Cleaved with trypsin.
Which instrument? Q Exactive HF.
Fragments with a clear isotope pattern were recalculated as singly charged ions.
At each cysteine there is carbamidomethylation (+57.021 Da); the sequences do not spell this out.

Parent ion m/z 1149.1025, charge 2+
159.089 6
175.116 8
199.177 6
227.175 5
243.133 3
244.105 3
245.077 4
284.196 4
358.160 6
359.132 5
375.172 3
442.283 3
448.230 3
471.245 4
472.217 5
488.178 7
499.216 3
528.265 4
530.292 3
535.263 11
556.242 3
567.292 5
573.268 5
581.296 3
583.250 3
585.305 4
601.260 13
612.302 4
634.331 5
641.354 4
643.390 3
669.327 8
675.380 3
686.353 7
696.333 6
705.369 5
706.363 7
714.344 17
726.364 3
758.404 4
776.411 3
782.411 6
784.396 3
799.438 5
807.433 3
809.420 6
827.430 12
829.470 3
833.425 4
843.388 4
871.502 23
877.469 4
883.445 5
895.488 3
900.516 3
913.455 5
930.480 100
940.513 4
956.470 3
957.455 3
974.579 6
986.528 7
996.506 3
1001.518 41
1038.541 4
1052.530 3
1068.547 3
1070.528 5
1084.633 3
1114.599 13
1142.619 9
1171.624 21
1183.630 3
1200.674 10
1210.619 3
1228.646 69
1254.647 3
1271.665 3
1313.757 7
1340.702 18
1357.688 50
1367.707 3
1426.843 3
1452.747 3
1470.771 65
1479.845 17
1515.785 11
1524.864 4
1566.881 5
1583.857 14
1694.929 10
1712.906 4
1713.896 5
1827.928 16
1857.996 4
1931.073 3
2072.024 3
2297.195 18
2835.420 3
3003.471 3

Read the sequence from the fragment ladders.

From precursor m/z 1149.1025 and charge 2+, the neutral mass comes to 2296.190 Da.

Start at 19.018 (water plus a proton) and follow the y series from the C-terminus:
y? 448.230: +429.212 = a gap (residues unknown)
y? 535.263: +87.033 = S
y? 634.331: +99.068 = V
y? 705.369: +71.038 = A
y? 776.411: +71.042 = A
y? 833.425: +57.014 = G
y? 930.480: +97.055 = P
y? 1001.518: +71.038 = A
y? 1114.599: +113.081 = L/I
y? 1171.624: +57.025 = G
y? 1228.646: +57.022 = G
y? 1357.688: +129.042 = E
y? 1470.771: +113.083 = L/I
y? 1583.857: +113.086 = L/I
y? 1712.906: +129.049 = E
y? 1827.928: +115.022 = D
What remains between the final y ion and the whole peptide (MH+)? 469.27 = a gap (residues unknown)

In the b series, reading runs from the N-terminus and begins at a proton (1.007):
b2 227.175: +226.168 = possibly L/I + L/I
b3 284.196: +57.021 = G
b5 585.305: +301.109 = a gap that may be D + W (this step gives no order)
b6 714.344: +129.039 = E
b7 827.430: +113.086 = L/I
b8 940.513: +113.083 = L/I

Given the precursor mass, the b ion at 284.196 and the y ion at 1827.928 break bonds that are 186.08 apart: W

So far the sequence reads [gap 226.168]GWDELLEGGLAPGAAVS[gap 429.212], with masses in place of the unread parts. L is written for L/I.

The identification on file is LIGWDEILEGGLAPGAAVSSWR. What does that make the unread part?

LI accounts for the 226.168 gap (calc. 226.168).
SWR accounts for the 429.212 gap (calc. 429.212).
The peptide's calculated mass is 2296.185 Da.

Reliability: high, 99%
Peak annotations: 227.175 (b2), 243.133 (internal EI), 245.077 (internal DE), 284.196 (b3), 358.160 (internal DEI), 359.132 (internal GWD), 448.230 (y3), 471.245 (internal DEIL), 472.217 (internal IGWD), 488.178 (internal GWDE), 535.263 (y4), 567.292 (b5-H2O), 585.305 (b5), 634.331 (y5), 686.353 (a6), 696.333 (b6-H2O), 705.369 (y6), 714.344 (b6), 776.411 (y7), 799.438 (a7), 809.420 (b7-H2O), 827.430 (b7), 833.425 (y8), 913.455 (y9-NH3), 930.480 (y9), 940.513 (b8), 1001.518 (y10), 1114.599 (y11), 1171.624 (y12), 1228.646 (y13), 1357.688 (y14), 1470.771 (y15), 1583.857 (y16), 1712.906 (y17), 1713.896 (y17 isotope), 1827.928 (y18), 2297.195 (precursor)